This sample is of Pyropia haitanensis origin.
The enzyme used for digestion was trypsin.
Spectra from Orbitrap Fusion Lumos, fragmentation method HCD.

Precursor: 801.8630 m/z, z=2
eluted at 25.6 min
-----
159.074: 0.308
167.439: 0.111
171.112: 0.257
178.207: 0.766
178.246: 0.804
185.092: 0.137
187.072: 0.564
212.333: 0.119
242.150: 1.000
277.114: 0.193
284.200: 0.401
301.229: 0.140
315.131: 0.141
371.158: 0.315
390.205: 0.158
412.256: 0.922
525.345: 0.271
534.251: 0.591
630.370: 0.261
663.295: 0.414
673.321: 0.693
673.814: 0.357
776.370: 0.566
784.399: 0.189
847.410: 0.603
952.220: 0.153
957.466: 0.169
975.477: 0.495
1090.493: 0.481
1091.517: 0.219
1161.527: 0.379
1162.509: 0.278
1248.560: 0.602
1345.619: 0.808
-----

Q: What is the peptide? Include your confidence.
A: DAAPSADQALEGMNGR (very strong)

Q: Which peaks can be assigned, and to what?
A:
534.251,y5
663.295,y6
776.370,y7
847.410,y8
975.477,y9
1090.493,y10
1161.527,y11
1248.560,y12
1345.619,y13
673.321,y13 2+
187.072,b2
957.466,y9-H2O
159.074,a2
185.092,int(PS)
315.131,int(ADQ)
371.158,int(PSAD)

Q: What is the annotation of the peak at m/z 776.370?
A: m/z 776.370 is due to y7, that is, the last 7 residues (LEGMNGR), charge 1+.

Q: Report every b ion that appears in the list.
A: b2.